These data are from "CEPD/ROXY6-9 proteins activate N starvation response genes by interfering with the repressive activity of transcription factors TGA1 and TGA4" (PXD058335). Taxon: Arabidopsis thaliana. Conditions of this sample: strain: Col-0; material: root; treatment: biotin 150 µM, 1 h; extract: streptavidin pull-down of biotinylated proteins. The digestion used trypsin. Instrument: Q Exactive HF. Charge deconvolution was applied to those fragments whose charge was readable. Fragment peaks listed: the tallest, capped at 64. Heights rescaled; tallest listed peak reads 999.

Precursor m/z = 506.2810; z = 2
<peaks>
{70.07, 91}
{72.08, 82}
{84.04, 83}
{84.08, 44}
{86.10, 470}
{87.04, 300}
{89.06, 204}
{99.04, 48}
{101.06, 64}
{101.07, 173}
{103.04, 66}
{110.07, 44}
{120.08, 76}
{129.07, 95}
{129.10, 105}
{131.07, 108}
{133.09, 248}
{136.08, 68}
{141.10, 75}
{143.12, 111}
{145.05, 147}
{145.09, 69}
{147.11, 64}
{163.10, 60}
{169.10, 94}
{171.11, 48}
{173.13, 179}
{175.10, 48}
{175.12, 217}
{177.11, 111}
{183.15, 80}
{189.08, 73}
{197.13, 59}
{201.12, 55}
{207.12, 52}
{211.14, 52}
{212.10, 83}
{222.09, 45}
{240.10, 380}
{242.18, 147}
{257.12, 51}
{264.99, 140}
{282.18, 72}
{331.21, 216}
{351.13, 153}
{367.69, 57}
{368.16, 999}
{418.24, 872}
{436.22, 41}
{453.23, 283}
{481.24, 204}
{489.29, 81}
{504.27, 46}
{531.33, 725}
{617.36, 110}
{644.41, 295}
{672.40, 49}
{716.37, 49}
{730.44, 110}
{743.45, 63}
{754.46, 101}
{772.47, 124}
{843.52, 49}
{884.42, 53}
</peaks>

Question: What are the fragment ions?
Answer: 175.12 [y1], 331.21 [y3], 418.24 [y4], 531.33 [y5], 644.41 [y6], 772.47 [y7], 240.10 [b2], 368.16 [b3], 481.24 [b4], 754.46 [y7-H2O], 222.09 [b2-H2O], 351.13 [b3-NH3], 84.04 [a1], 212.10 [a2], 173.13 [LS-CO internal], 201.12 [LS internal], 257.12 [QQ internal], 72.08 [immonium V], 86.10 [immonium L/I], 101.07 [immonium Q]

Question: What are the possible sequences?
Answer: [Gln->pyro-Glu]-QQQLLSGVR [very high]

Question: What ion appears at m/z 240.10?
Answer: The annotation at m/z 240.10 is b2, which stands for the first 2 residues (QQ), charge 1+.

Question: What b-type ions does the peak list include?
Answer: b2, b3 and b4.

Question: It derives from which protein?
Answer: Eukaryotic translation initiation factor 3 subunit L (Q8H152), residues 411 to 419 (shared; other genes: 6).

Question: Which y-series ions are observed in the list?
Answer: y1, y3, y4, y5, y6 and y7.